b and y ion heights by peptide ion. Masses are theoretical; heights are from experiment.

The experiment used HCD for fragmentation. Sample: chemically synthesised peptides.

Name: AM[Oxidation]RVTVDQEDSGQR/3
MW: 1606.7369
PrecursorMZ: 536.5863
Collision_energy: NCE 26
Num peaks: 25
175.119 6 y(1)
219.080 1 b(2)
281.633 1 y(5) 2+
288.152 8 b(5) 2+
303.178 4 y(2)
337.686 5 b(6) 2+
360.199 21 y(3)
375.181 2 b(3)
395.200 31 b(7) 2+
410.183 8 y(7) 2+
447.231 49 y(4)
467.697 7 y(8) 2+
474.249 9 b(4)
523.750 10 b(9) 2+
562.258 100 y(5)
575.297 28 b(5)
581.264 17 b(10) 2+
674.365 47 b(6)
691.301 69 y(6)
695.339 5 y(12) 2+
789.392 32 b(7)
819.359 14 y(7)
917.451 15 b(8)
934.386 18 y(8)
1046.494 2 b(9)

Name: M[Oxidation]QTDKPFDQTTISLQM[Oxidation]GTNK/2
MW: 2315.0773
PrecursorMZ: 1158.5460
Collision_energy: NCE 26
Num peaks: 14
261.156 20 y(2)
276.101 49 b(2)
377.149 31 b(3)
419.225 52 y(4)
492.176 85 b(4)
566.260 32 y(5)
620.271 29 b(5)
694.319 38 y(6)
807.403 32 y(7)
894.435 100 y(8)
979.419 66 b(8)
1337.673 28 y(12)
1422.657 58 b(12)
1696.821 62 y(15)

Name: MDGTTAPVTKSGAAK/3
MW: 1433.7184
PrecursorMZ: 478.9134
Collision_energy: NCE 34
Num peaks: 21
145.097 5 y(3) 2+
147.113 35 y(1)
218.150 6 y(2)
247.075 20 b(2)
304.096 4 b(3)
346.208 5 y(4)
381.229 3 y(8) 2+
429.756 71 y(9) 2+
433.241 18 y(5)
465.274 13 y(10) 2+
515.798 4 y(11) 2+
561.336 9 y(6)
566.322 3 y(12) 2+
594.833 11 y(13) 2+
644.814 4 b(14) 2+
652.346 13 y(14) 2+
662.383 32 y(7)
761.452 11 y(8)
858.504 100 y(9)
929.541 14 y(10)
1030.589 6 y(11)

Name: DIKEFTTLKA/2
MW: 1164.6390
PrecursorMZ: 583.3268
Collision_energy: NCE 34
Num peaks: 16
218.150 100 y(2)
229.118 16 b(2)
331.234 15 y(3)
357.213 5 b(3)
432.282 12 y(4)
469.271 89 y(8) 2+
486.256 24 b(4)
525.813 42 y(9) 2+
533.329 16 y(5)
633.324 9 b(5)
680.398 36 y(6)
734.372 6 b(6)
809.440 70 y(7)
835.420 15 b(7)
937.535 57 y(8)
948.504 16 b(8)

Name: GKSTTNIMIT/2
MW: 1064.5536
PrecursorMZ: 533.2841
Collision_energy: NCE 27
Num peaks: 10
120.066 81 y(1)
186.124 13 b(2)
233.150 41 y(2)
351.693 8 b(7) 2+
364.190 5 y(3)
417.213 10 b(8) 2+
475.251 4 b(5)
702.378 58 b(7)
833.419 100 b(8)
946.503 39 b(9)

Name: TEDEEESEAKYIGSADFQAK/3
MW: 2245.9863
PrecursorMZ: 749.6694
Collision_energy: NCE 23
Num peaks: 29
147.113 7 y(1)
218.150 3 y(2)
231.098 56 b(2)
346.124 16 b(3)
412.201 4 y(8) 2+
468.743 4 y(9) 2+
475.167 11 b(4)
493.277 9 y(4)
574.733 5 b(10) 2+
604.210 5 b(5)
608.304 11 y(5)
614.322 4 y(11) 2+
649.841 12 y(12) 2+
656.265 22 b(11) 2+
679.341 10 y(6)
712.807 12 b(12) 2+
714.362 9 y(13) 2+
733.252 4 b(6)
757.878 20 y(14) 2+
766.373 13 y(7)
822.399 27 y(15) 2+
823.394 86 y(8)
886.921 25 y(16) 2+
936.479 13 y(9)
1008.955 100 y(18) 2+
1073.477 8 y(19) 2+
1099.542 8 y(10)
1148.459 5 b(10)
1311.522 11 b(11)

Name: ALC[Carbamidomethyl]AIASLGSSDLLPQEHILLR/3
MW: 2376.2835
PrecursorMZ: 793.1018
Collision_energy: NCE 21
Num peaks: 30
175.119 1 y(1)
185.128 8 b(2)
288.203 1 y(2)
345.159 30 b(3)
401.287 1 y(3)
416.196 34 b(4)
503.296 11 y(8) 2+
529.280 27 b(5)
559.838 3 y(9) 2+
600.317 17 b(6)
651.430 1 y(5)
673.893 3 y(11) 2+
687.349 8 b(7)
717.409 6 y(12) 2+
760.925 18 y(13) 2+
789.436 78 y(14) 2+
800.433 6 b(8)
845.978 21 y(15) 2+
857.455 3 b(9)
889.494 54 y(16) 2+
925.013 100 y(17) 2+
944.487 1 b(10)
981.555 37 y(18) 2+
1005.584 12 y(8)
1017.073 34 y(19) 2+
1097.089 19 y(20) 2+
1118.668 1 y(9)
1231.752 1 y(10)
1259.630 1 b(13)
1372.714 1 b(14)

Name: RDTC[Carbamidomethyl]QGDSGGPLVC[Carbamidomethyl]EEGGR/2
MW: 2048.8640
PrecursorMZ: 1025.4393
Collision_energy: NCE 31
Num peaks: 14
175.119 8 y(1)
272.135 23 b(2)
289.162 20 y(3)
418.204 11 y(4)
833.321 100 b(7)
1073.504 7 y(10)
1217.558 98 y(12)
1244.532 10 b(12)
1343.601 16 b(13)
1632.674 8 b(15)
1761.717 11 b(16)
1778.743 15 y(17)
1875.760 7 b(18)
1893.770 9 y(18)

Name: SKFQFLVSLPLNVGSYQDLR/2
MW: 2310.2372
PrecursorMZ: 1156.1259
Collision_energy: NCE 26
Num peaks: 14
175.119 3 y(1)
288.203 14 y(2)
638.330 8 b(5)
751.414 13 b(6)
838.405 18 y(7)
850.482 39 b(7)
937.514 16 b(8)
1050.598 41 b(9)
1261.654 100 y(11)
1374.738 24 y(12)
1461.770 41 y(13)
1473.846 8 b(13)
1560.838 27 y(14)
1673.922 14 y(15)

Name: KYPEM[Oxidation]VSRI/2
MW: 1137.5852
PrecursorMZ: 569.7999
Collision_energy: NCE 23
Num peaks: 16
132.102 1 y(1)
288.203 1 y(2)
292.166 56 b(2)
375.235 2 y(3)
389.218 1 b(3)
424.221 70 y(7) 2+
474.303 1 y(4)
504.253 7 b(8) 2+
505.752 68 y(8) 2+
518.261 3 b(4)
621.339 5 y(5)
665.296 1 b(5)
750.381 3 y(6)
764.365 1 b(6)
847.434 100 y(7)
1010.498 19 y(8)

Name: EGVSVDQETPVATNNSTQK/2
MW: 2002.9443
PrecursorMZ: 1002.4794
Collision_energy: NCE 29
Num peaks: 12
286.140 8 b(3)
373.172 7 b(4)
587.267 8 b(6)
691.337 14 y(6)
792.385 18 y(7)
844.368 9 b(8)
863.422 34 y(8)
1059.543 100 y(10)
1160.591 36 y(11)
1289.633 9 y(12)
1417.692 11 y(13)
1532.719 27 y(14)